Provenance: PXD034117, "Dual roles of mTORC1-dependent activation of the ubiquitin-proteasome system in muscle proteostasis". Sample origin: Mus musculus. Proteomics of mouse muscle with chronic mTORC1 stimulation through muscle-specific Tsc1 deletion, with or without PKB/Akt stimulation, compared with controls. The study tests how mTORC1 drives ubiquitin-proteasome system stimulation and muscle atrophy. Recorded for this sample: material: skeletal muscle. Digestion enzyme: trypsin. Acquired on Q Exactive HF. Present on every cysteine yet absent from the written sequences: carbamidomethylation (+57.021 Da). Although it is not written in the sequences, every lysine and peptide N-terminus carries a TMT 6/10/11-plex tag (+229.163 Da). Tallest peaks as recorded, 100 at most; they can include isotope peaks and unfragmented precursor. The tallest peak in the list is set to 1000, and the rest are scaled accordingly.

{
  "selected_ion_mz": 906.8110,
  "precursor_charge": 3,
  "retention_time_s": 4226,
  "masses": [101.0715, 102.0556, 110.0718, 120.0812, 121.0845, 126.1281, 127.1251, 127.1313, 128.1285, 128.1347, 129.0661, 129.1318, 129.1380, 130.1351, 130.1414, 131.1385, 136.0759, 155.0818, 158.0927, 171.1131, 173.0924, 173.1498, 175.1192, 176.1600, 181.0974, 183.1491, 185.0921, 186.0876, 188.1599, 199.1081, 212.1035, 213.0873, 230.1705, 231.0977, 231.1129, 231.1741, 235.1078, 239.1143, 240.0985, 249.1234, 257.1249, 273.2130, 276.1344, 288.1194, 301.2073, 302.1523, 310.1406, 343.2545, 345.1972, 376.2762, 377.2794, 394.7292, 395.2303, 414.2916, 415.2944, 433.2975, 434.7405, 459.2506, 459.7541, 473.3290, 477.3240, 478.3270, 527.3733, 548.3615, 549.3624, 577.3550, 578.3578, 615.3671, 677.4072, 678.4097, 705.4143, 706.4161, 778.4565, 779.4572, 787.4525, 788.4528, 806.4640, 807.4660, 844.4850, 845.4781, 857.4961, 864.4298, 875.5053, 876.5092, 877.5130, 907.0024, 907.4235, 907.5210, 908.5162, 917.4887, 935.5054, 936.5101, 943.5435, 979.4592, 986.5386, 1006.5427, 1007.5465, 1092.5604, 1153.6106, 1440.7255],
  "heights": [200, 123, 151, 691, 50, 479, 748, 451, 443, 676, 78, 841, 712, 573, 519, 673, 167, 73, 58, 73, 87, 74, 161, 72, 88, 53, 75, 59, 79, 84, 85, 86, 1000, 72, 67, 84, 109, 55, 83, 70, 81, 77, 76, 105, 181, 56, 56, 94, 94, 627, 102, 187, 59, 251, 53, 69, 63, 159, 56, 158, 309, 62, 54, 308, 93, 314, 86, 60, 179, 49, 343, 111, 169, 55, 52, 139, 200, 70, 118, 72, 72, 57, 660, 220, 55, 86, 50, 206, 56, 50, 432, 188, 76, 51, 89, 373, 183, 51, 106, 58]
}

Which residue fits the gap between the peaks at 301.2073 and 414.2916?
Delta = 113.0843; match: leucine or isoleucine (L/I) (residue mass 113.0841).

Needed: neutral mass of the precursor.
M = (m/z − 1.00728) × 3 = 2717.411 Da.

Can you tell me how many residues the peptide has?
The peptide has 20 residues.

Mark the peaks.
- y1 +K, 376.2762
- y2 +T, 477.3240
- y3 +A, 548.3615
- y4 +E, 677.4072
- y5 +T, 778.4565
- y6 +P, 875.5053
- b1 +A, 301.2073
- b2 +L, 414.2916
- b3 +Y, 577.3550
- b4 +Q, 705.4143
- b5 +T, 806.4640
- b6 +E, 935.5054
- b7 +A, 1006.5427
- b8 +F, 1153.6106
- b11 +TAD, 1440.7255
- y6-H2O, 857.4961
- y7-NH3, 986.5386
- b5-H2O, 788.4528
- b6-H2O, 917.4887
- a1, 273.2130
- internal TA-H2O, 155.0818
- internal PT-CO, 171.1131
- internal TA, 173.0924
- internal PT-H2O, 181.0974
- internal PT, 199.1081
- internal TE-H2O, 213.0873
- internal TE, 231.0977
- internal FT-H2O, 231.1129
- internal FT, 249.1234
- internal QQ, 257.1249
- internal FQ, 276.1344
- internal TAD, 288.1194
- immonium Q, 101.0715
- immonium E, 102.0556
- immonium F, 120.0812
- immonium Y, 136.0759
- cleaved tag, 230.1705
- reporter ion, 126.1281
- reporter ion, 127.1251
- reporter ion, 127.1313
- reporter ion, 128.1285
- reporter ion, 128.1347
- reporter ion, 129.1318
- reporter ion, 129.1380
- reporter ion, 130.1351
- reporter ion, 130.1414
- reporter ion, 131.1385
- immonium F isotope, 121.0845
- cleaved tag isotope, 231.1741
- y1 isotope, 377.2794
- b2 isotope, 415.2944
- y2 isotope, 478.3270
- y3 isotope, 549.3624
- b3 isotope, 578.3578
- y4 isotope, 678.4097
- b4 isotope, 706.4161
- y5 isotope, 779.4572
- b5 isotope, 807.4660
- y6 isotope, 876.5092
- y6 2nd isotope, 877.5130
- b6 isotope, 936.5101
- b7 isotope, 1007.5465

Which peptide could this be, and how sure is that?
ALYQTEAFTADFQQPTEATK (99%)